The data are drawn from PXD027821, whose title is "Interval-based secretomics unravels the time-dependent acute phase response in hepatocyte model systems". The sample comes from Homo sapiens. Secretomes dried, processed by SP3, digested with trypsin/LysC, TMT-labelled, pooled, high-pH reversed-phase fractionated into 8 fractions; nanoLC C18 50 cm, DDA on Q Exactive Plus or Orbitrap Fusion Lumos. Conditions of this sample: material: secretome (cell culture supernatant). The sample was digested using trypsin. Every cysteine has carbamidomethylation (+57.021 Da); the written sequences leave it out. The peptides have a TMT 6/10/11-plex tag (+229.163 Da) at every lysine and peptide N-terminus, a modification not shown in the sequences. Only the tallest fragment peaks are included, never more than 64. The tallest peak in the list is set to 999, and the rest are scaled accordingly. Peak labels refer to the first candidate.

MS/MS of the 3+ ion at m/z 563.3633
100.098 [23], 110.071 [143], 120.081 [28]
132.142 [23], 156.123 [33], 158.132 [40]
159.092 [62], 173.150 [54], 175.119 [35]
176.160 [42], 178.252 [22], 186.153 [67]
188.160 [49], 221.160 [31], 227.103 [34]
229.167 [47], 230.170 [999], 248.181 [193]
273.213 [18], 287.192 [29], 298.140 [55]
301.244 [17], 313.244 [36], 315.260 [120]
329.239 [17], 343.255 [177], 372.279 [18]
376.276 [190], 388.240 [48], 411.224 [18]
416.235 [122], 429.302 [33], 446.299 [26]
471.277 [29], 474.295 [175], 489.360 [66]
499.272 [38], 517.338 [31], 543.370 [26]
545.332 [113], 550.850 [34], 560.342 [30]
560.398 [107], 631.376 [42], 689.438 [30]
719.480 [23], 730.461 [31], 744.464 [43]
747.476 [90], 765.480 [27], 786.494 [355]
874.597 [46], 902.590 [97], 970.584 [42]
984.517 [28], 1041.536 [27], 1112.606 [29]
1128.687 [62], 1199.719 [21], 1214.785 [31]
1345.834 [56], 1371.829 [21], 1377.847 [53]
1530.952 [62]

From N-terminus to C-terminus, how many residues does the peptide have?
Peptide length = 9 residues.

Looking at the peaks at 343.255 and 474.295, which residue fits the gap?
The match is methionine (M): gap 131.040, residue mass 131.040.

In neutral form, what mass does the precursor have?
In daltons, 1687.068, from (m/z − 1.00728) × 3.

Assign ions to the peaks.
230.17 -> whole tag; 298.14 -> internal PEA; 315.26 -> a1; 343.26 -> b1; 376.28 -> y1; 411.22 -> internal PEAL; 446.30 -> a2; 474.30 -> b2; 489.36 -> y2; 517.34 -> a3; 543.37 -> y3-NH3; 545.33 -> b3; 560.34 -> internal MAK; 560.40 -> y3; 689.44 -> y4; 786.49 -> y5; 874.60 -> a4; 902.59 -> b4; 1128.69 -> b6; 1199.72 -> b7; 1214.79 -> y7; 1345.83 -> y8

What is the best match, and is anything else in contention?
- LMAKPEALK - 99%

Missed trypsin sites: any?
Zero.

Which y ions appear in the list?
y1, y2, y3, y4, y5, y7 and y8.

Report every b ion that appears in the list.
b1, b2, b3, b4, b6 and b7.

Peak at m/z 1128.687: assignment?
m/z 1128.687 represents b6, namely the first 6 residues (LMAKPE), charge 1+.